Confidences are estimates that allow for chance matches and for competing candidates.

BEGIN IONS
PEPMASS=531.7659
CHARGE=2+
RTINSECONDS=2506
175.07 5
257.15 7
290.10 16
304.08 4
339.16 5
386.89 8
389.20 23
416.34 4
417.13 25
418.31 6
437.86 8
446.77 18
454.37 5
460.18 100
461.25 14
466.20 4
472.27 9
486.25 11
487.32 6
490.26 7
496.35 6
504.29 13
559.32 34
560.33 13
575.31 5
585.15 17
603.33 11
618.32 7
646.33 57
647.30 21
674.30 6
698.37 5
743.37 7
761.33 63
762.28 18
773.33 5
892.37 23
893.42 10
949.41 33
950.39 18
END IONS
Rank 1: IGMDSVAVDR
Confidence in the match: 99%
PTMs: none
Chemical formula: C43H75N13O16S
Calculated monoisotopic mass: 1061.5175 Da
Bonds covered: 9 of 9
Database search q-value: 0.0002
Species: Trypanosoma cruzi
Residues the ladder does not order: none
Fragment ions: y1 = 175.07, y2 = 290.10, y3 = 389.20, b4 = 417.13, b4 13C = 418.31, y8-H2O++ = 437.86, y8++ = 446.77, y4 = 460.18, y4 13C = 461.25, y9-H2O++ = 466.20, b5-H2O = 486.25, b5 = 504.29, y5 = 559.32, y5 13C = 560.33, a6 = 575.31, b6-H2O = 585.15, b6 = 603.33, y6 = 646.33, y6 13C = 647.30, b7 = 674.30, y7-H2O = 743.37, y7 = 761.33, y7 13C = 762.28, b8 = 773.33, y8 = 892.37, y8 13C = 893.42, y9 = 949.41, y9 13C = 950.39

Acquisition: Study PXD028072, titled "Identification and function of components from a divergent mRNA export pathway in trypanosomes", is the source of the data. The sample originates from Trypanosoma cruzi Dm28c. Conditions of this sample: strain: Dm28c; genotype: wild type. Protease for the digest: trypsin. The instrument in this experiment was LTQ Orbitrap XL ETD. MS2 resolution: low (0.5 m/z tolerance).